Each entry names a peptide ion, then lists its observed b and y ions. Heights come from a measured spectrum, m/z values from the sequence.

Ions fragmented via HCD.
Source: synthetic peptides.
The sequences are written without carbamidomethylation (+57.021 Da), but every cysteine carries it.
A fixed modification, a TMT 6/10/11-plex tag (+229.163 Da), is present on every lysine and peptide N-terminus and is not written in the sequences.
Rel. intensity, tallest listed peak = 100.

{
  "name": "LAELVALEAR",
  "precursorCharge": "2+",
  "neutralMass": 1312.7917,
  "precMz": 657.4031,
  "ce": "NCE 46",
  "peaks": [[175.119, 71, "y1"], [246.156, 86, "y2"], [343.254, 39, "b1"], [375.199, 5, "y3"], [414.291, 28, "b2"], [488.283, 6, "y4"], [543.334, 100, "b3"], [559.320, 10, "y5"], [656.418, 89, "b4"], [658.388, 7, "y6"], [755.486, 45, "b5"], [771.472, 13, "y7"], [826.524, 29, "b6"], [900.515, 4, "y8"], [939.608, 2, "b7"], [971.552, 12, "y9"]]
}

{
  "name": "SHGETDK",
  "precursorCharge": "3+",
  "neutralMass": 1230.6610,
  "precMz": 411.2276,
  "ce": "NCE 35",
  "peaks": [[227.634, 100, "b2²⁺"], [246.155, 2, "y2²⁺"], [256.145, 47, "b3²⁺"], [296.679, 2, "y3²⁺"], [317.202, 24, "b1"], [320.666, 30, "b4²⁺"], [371.190, 3, "b5²⁺"], [376.276, 69, "y1"], [428.704, 3, "b6²⁺"], [454.261, 24, "b2"], [458.240, 1, "y6²⁺"], [491.303, 51, "y2"], [511.283, 20, "b3"], [592.350, 45, "y3"], [640.325, 8, "b4"], [721.393, 7, "y4"], [778.414, 8, "y5"], [856.400, 2, "b6"]]
}

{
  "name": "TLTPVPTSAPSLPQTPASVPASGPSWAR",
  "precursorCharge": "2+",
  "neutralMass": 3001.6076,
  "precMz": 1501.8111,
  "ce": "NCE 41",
  "peaks": [[175.119, 9, "y1"], [246.156, 2, "y2"], [331.218, 77, "b1"], [432.235, 3, "y3"], [444.302, 79, "b2"], [545.350, 100, "b3"], [616.320, 7, "y5"], [642.402, 6, "b4"], [673.342, 7, "y6"], [741.471, 32, "b5"], [760.374, 5, "y7"], [928.464, 27, "y9"], [939.571, 3, "b7"], [1026.603, 5, "b8"], [1027.532, 4, "y10"], [1097.640, 3, "b9"], [1114.564, 4, "y11"], [1185.601, 2, "y12"], [1282.654, 14, "y13"], [1383.702, 2, "y14"], [1608.813, 8, "y16"]]
}

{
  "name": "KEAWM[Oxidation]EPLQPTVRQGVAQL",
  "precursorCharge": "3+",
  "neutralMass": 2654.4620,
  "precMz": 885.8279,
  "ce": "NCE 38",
  "peaks": [[132.102, 5, "y1"], [260.160, 3, "y2"], [294.218, 7, "b1²⁺"], [331.198, 2, "y3"], [358.739, 33, "b2²⁺"], [394.258, 44, "b3²⁺"], [487.297, 67, "b4²⁺"], [560.815, 28, "b5²⁺"], [587.428, 16, "b1"], [625.336, 38, "b6²⁺"], [673.863, 18, "b7²⁺"], [716.471, 13, "b2"], [730.405, 11, "b8²⁺"], [771.447, 8, "y7"], [787.508, 19, "b3"], [794.434, 11, "b9²⁺"], [870.516, 6, "y8"], [971.563, 8, "y9"], [973.587, 15, "b4"], [1068.616, 100, "y10"], [1120.623, 5, "b5"], [1196.675, 16, "y11"], [1198.662, 2, "b17²⁺"], [1249.665, 7, "b6"], [1309.759, 10, "y12"], [1406.811, 27, "y13"], [1535.854, 4, "y14"]]
}

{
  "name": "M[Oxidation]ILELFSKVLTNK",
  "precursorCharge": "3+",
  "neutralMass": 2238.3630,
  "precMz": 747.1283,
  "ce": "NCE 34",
  "peaks": [[376.276, 50, "y1"], [377.206, 25, "b1"], [490.319, 50, "y2"], [580.892, 25, "y6²⁺"], [591.366, 100, "y3"], [624.408, 50, "y7²⁺"], [697.942, 50, "y8²⁺"], [704.450, 100, "y4"], [718.933, 25, "b8²⁺"], [732.416, 25, "b4"], [754.484, 75, "y9²⁺"], [768.467, 50, "b9²⁺"], [803.519, 75, "y5"], [819.006, 50, "y10²⁺"], [825.009, 25, "b10²⁺"], [845.500, 25, "b5"], [875.548, 100, "y11²⁺"], [932.090, 100, "y12²⁺"]]
}

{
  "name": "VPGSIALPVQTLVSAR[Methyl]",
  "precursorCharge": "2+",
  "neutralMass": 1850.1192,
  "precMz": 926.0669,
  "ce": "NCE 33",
  "peaks": [[189.135, 5, "y1"], [329.239, 100, "b1"], [347.204, 1, "y3"], [446.272, 1, "y4"], [483.313, 2, "b3"], [570.345, 4, "b4"], [683.429, 5, "b5"], [754.466, 7, "b6"], [761.951, 7, "y15²⁺"], [788.462, 1, "y7"], [867.550, 14, "b7"], [984.584, 24, "y9"], [1097.668, 4, "y10"], [1168.705, 6, "y11"], [1281.789, 1, "y12"], [1368.821, 1, "y13"], [1425.842, 1, "y14"], [1522.895, 39, "y15"]]
}

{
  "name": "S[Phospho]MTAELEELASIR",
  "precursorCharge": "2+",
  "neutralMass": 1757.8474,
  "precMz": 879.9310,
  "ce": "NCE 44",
  "peaks": [[175.119, 100, "y1"], [288.203, 19, "y2"], [375.235, 18, "y3"], [397.169, 24, "b1"], [446.272, 16, "y4"], [559.356, 42, "y5"], [688.399, 31, "y6"], [817.441, 12, "y7"], [829.336, 21, "b5"], [930.525, 26, "y8"], [942.421, 6, "b6"], [1059.568, 11, "y9"], [1130.605, 18, "y10"], [1231.653, 17, "y11"], [1362.693, 8, "y12"]]
}

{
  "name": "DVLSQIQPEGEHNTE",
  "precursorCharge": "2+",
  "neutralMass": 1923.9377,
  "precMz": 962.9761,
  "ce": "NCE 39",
  "peaks": [[148.060, 2, "y1"], [345.197, 100, "b1"], [363.151, 5, "y3"], [444.266, 71, "b2"], [500.210, 19, "y4"], [557.350, 62, "b3"], [629.253, 2, "y5"], [644.382, 45, "b4"], [686.274, 4, "y6"], [772.440, 89, "b5"], [781.904, 2, "b12²⁺"], [885.524, 42, "b6"], [912.369, 7, "y8"], [1013.583, 33, "b7"], [1239.678, 2, "b9"]]
}